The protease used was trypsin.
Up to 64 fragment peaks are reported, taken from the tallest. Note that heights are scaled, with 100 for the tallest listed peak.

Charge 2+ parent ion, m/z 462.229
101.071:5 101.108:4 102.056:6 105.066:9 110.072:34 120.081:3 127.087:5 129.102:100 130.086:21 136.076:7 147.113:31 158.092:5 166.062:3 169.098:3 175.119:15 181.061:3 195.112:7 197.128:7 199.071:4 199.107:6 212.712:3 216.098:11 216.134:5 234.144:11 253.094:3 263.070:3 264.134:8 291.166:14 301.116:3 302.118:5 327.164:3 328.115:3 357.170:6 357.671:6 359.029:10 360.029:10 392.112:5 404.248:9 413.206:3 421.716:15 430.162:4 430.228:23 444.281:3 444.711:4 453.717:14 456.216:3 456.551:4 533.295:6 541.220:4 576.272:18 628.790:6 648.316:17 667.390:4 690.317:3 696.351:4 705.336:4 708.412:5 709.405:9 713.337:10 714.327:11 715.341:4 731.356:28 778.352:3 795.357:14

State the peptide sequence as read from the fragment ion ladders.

Since the precursor at m/z 462.229 has charge 2+, its neutral mass is 922.443 Da.

Starting from water plus a proton (19.018), the y series reads from the C-terminus:
y1 147.113: +128.095 = K
y2 234.144: +87.031 = S
y3 291.166: +57.022 = G
y4 404.248: +113.082 = L/I
y5 533.295: +129.047 = E
y6 648.316: +115.021 = D
y7 795.357: +147.041 = M(+15.99)
From the final y ion to the whole peptide (MH+): 128.09 = K

The match is KM[+15.9949]DELGSK (calculated mass 922.443 Da). Note that the steps do not separate L from I.

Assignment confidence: confident, 99%
Ions assigned: [(147.113, "y1 +K"), (234.144, "y2 +S"), (291.166, "y3 +G"), (404.248, "y4 +L"), (533.295, "y5 +E"), (648.316, "y6 +D"), (795.357, "y7 +M[+15.9949]"), (690.317, "b6"), (129.102, "y1-H2O"), (130.086, "y1-NH3"), (216.134, "y2-H2O"), (731.356, "y7-CH4SO"), (327.164, "b3-CH4SO"), (101.108, "a1"), (430.228, "p-CH4SO^2+"), (453.717, "p-NH3^2+"), (392.112, "internal M[+15.9949]DE"), (102.056, "imm E")]